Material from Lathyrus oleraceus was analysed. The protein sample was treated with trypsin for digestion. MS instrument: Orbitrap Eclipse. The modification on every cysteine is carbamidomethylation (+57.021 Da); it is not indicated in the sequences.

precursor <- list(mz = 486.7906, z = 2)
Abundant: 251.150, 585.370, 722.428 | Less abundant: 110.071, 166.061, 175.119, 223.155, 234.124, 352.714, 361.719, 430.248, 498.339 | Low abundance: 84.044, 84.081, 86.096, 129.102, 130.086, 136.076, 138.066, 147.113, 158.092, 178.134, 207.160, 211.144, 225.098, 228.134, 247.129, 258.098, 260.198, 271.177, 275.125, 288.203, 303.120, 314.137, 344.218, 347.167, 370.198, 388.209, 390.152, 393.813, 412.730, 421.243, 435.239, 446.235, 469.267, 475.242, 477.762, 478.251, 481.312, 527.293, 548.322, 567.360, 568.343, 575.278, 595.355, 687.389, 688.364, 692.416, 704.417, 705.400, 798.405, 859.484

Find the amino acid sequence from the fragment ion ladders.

Taking the precursor at m/z 486.7906 with its charge of 2+, we get a neutral mass of 971.567 Da.

y series (read from the C-terminus; start 19.018, water plus a proton):
y1 175.119: +156.101 = R
y2 288.203: +113.084 = L/I
y4 498.339: +210.136 = a gap that may be L/I + P (this step gives no order)
y5 585.370: +87.031 = S
y6 722.428: +137.058 = H
y7 859.484: +137.056 = H
From the final y ion to the whole peptide (MH+): 113.09 = L/I

Start at 1.007 (a proton) and follow the b series from the N-terminus:
b2 251.150: +250.143 = a gap that may be H + L/I (this step gives no order)
b3 388.209: +137.059 = H
b4 475.242: +87.033 = S

Putting the steps together: LHHS(210.136 Da)LR. This is not a full sequence. Mass does not tell L from I, so L stands for either.

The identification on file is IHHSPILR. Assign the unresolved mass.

210.136: PI, 210.137 by calculation
The peptide's calculated mass is 971.566 Da.

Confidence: very high
Assignments:
ion	m/z
y(6)	722.428
y(5)	585.370
b(2)	251.150
immonium H	110.071
y(7)^2	430.248
y(6)^2	361.719
y(4)	498.339
y(1)	175.119
a(2)	223.155
y(6)-H2O^2	352.714
b(3)	388.209
y(7)-H2O^2	421.243
internal-HH	275.125
internal-HS	225.098
y(6)-H2O	704.417
b(3)-H2O	370.198
immonium L/I	86.096
y(4)-NH3	481.312
y(6)-NH3	705.400
y(2)-NH3	271.177
y(5)-H2O	567.360
y(1)-NH3	158.092
y(7)	859.484
internal-HH-CO	247.129
b(4)	475.242
y(2)	288.203
y(5)-NH3	568.343
internal-PI	211.144
Probable second peptide in the scan: QRLEVGDR [z=2] - y(3) 347.167, y(4) 446.235, b(4) 527.293, y(5) 575.278, y(6) 688.364, b(7) 798.405